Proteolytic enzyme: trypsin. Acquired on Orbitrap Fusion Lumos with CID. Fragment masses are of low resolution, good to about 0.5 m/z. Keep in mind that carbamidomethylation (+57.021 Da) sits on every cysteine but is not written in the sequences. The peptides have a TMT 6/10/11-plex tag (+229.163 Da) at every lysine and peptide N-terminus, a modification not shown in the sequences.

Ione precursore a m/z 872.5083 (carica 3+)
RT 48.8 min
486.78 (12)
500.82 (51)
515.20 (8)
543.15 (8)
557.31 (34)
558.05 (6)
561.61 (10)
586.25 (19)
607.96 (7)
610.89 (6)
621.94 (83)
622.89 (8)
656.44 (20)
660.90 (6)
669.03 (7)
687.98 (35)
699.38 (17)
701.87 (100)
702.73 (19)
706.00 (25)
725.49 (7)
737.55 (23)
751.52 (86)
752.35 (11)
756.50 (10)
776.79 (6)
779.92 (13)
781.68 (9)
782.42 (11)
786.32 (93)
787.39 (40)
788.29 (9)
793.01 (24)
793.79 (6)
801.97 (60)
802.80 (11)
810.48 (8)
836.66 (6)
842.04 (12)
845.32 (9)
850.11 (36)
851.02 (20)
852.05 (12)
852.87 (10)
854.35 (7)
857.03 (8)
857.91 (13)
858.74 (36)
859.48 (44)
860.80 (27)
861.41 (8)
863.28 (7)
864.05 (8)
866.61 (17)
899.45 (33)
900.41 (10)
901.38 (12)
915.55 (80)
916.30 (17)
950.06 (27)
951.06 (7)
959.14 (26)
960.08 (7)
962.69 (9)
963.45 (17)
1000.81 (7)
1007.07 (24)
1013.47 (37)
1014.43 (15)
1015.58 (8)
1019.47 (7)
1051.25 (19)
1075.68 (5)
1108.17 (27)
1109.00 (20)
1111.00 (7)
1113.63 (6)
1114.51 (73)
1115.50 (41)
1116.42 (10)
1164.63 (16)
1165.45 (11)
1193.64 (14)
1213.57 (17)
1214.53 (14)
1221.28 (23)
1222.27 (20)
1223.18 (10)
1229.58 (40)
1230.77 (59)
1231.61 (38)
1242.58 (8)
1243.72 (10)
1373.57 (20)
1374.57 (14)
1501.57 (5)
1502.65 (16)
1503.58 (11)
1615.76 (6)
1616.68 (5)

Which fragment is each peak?
y4	515.20
y5 +A	586.25
y6 +L	699.38
y7 +S	786.32
y8 +I	899.45
y9 +N	1013.47
y10 +T	1114.51
y10++	558.05
y11 +V	1213.57
y12 +C	1373.57
y13 +E	1502.65
y14 +L	1615.76
b5++	500.82
b6 +L	1113.63
b6++	557.31
b7 +E	1242.58
b7++	621.94
b8++ +C	701.87
b9 +V	1501.57
b9++	751.52
b10++ +T	801.97
b11++ +N	858.74
b12++ +I	915.55
b13++ +S	959.14
b15++ +LA	1051.25
b16++ +N	1108.17
b17++ +I	1164.63
b18++ +I	1221.28
b4-NH3	854.35
b10-H2O++	793.01
b13-H2O++	950.06
parent-H2O+++	866.61
y7 M+1	787.39
y8 M+1	900.41
y9 M+1	1014.43
y10 M+1	1115.50
y11 M+1	1214.53
y12 M+1	1374.57
y13 M+1	1503.58
y14 M+1	1616.68

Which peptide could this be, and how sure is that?
GIKNELECVTNISLANIIR, probability 99%

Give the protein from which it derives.
Actin-binding protein WASF1 (WASF1, Q92558), residues 21 to 39.

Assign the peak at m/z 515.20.
The peak at m/z 515.20 belongs to y4, i.e. the last 4 residues (NIIR), charge 1+.